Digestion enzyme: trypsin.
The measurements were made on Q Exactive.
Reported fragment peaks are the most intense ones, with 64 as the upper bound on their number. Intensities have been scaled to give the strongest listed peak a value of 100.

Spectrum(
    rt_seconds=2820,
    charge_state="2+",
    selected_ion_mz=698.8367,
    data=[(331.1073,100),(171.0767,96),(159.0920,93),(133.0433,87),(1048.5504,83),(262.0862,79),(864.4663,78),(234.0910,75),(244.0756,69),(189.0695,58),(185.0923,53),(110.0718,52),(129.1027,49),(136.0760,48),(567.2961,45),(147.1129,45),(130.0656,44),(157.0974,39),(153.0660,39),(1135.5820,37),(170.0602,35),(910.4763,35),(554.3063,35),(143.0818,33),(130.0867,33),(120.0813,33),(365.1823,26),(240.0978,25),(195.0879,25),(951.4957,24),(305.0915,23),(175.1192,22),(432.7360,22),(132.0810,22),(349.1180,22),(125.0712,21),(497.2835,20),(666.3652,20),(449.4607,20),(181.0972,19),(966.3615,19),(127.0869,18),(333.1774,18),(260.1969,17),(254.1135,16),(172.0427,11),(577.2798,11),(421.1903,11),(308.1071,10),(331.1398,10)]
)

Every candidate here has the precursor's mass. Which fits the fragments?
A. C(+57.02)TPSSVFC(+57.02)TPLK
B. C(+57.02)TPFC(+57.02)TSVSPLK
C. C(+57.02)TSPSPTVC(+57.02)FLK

The peptide is C(+57.02)TSPSPTVC(+57.02)FLK (C). How many b and y ions does each candidate match? 7 for A, 4 for B and 11 for C.

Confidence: very strong, 99%
Annotated peaks: imm. F = 120.0813, y1-H2O = 129.1027, y1-NH3 = 130.0867, a1 = 133.0433, y1 = 147.1129, internal SP-CO = 157.0974, internal SP = 185.0923, a2 = 234.0910, b2-H2O = 244.0756, y2 = 260.1969, b2 = 262.0862, internal C(+57.02)F = 308.1071, b3-H2O = 331.1073, b3 = 349.1180, internal C(+57.02)FL = 421.1903, y7^2 = 432.7360, y4 = 567.2961, y5 = 666.3652, y7 = 864.4663, y8 = 951.4957, y9 = 1048.5504, y10 = 1135.5820